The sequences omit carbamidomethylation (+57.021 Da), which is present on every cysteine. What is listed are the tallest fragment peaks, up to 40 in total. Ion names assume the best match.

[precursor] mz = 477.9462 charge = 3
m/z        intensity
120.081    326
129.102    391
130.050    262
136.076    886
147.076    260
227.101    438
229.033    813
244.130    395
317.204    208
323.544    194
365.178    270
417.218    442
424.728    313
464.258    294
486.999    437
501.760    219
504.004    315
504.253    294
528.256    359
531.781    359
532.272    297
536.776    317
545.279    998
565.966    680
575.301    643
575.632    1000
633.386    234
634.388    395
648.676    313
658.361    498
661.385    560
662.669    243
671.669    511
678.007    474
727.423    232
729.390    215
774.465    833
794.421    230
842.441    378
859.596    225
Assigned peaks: 147.08 y_2, 417.22 y_4, 545.28 y_5, 658.36 y_6, 661.39 b_5, 774.47 b_6, 528.26 y_5-NH3, 633.39 a_5, 120.08 immonium F
First choice: MIRFILIQNRAG - 90%
Modified residues: none
Elemental formula: C64H110N20O15S
Matched intensity: 27%
Backbone bonds with an ion: 5 of 11
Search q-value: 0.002
Protein's organism: Homo sapiens
Precursor neutral mass: 1430.817 Da

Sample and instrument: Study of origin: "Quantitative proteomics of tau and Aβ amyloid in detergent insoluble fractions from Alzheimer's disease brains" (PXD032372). The biological source of the sample is Homo sapiens. Sample conditions: material: frontal cortex; clinical group: Alzheimer's disease. Enzymatic digestion was performed using Lys-N. Spectra were acquired by HCD fragmentation; the instrument was Orbitrap Eclipse.